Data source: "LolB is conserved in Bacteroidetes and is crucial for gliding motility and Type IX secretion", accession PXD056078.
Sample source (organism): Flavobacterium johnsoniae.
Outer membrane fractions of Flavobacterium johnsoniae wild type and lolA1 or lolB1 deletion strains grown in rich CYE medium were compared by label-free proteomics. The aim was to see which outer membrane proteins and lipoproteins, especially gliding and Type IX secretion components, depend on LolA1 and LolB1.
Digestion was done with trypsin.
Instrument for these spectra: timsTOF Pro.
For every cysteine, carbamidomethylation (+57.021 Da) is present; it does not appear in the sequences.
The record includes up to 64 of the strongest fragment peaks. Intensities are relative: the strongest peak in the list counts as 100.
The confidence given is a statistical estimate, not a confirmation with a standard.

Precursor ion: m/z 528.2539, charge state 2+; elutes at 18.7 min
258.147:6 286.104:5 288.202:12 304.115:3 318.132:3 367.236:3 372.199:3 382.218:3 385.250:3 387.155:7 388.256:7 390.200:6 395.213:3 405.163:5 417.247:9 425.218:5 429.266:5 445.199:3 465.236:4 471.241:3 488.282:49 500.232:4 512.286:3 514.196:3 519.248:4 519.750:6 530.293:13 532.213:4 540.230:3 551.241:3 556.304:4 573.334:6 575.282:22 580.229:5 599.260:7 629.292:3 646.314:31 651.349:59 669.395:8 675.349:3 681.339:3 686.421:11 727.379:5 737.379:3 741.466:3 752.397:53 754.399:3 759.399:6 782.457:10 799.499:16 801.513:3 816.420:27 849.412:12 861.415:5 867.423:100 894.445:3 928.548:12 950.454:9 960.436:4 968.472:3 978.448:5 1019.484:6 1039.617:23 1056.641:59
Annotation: y7 = 867.423, y5 = 651.349, y6 = 752.397, y4 = 488.282, y7-H2O = 849.412, y2 = 288.202, y3 = 417.247, y8-H2O = 950.454, b4-H2O = 387.155, b3-H2O = 286.104, b4 = 405.163, p-H2O++ = 519.248, y8 = 968.472, b3 = 304.115, int(TDT) = 318.132
Suggested sequence: STDTYAEIR (0.99)
Chemical formula: C44H70N12O18; Calculated monoisotopic mass: 1054.4931 Da; Matched intensity: 46%; Bond coverage: 7 of 8; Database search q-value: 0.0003; From protein: SusC-like TonB-dependent receptor (Fjoh_0403, A5FMY7); Residues: 522-530; Organism: Flavobacterium johnsoniae; Peptide ends: one end was not made by the enzyme